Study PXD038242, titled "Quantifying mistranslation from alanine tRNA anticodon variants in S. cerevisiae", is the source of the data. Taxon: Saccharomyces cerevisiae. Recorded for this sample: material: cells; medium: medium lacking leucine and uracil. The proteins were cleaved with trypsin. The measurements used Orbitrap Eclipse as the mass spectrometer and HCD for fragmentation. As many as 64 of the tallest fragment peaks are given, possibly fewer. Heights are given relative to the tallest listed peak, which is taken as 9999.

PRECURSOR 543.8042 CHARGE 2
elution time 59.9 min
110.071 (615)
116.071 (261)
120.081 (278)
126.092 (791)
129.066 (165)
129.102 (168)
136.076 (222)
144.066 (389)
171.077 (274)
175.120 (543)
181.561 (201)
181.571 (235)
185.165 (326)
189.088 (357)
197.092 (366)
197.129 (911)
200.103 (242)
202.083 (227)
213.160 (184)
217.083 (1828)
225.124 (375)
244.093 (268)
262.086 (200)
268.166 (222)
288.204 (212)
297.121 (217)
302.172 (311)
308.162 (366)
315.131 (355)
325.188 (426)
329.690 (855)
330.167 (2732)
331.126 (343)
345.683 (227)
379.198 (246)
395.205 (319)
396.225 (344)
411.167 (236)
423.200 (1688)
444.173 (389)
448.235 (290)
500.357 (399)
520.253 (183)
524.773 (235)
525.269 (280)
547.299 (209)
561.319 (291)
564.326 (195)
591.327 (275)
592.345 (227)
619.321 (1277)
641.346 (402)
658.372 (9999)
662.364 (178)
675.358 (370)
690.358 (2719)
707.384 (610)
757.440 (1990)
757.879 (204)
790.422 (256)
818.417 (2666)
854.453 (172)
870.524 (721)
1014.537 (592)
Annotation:
- y1, 175.120
- IV-CO internal, 185.165
- a2, 189.088
- VP internal, 197.129
- IV internal, 213.160
- b2, 217.083
- y2, 288.204
- a3, 302.172
- y5^2, 329.690
- b3, 330.167
- y3, 448.235
- y4, 561.319
- y5-NH3, 641.346
- y5, 658.372
- y6, 757.440
- y7, 870.524
Top candidate: TDIVPLC[Carbamidomethyl]LR (99%)
Mods: carbamidomethylation on C7; Mass error: +3.2 ppm; Share of listed intensity explained: 50%; Cleavages seen: 7 of 8; Protein match: Protein CAF40 (CAF40, P53829); Residues: 245-253; Taxon: Saccharomyces cerevisiae; Order not fixed by the main ion series: T1-D2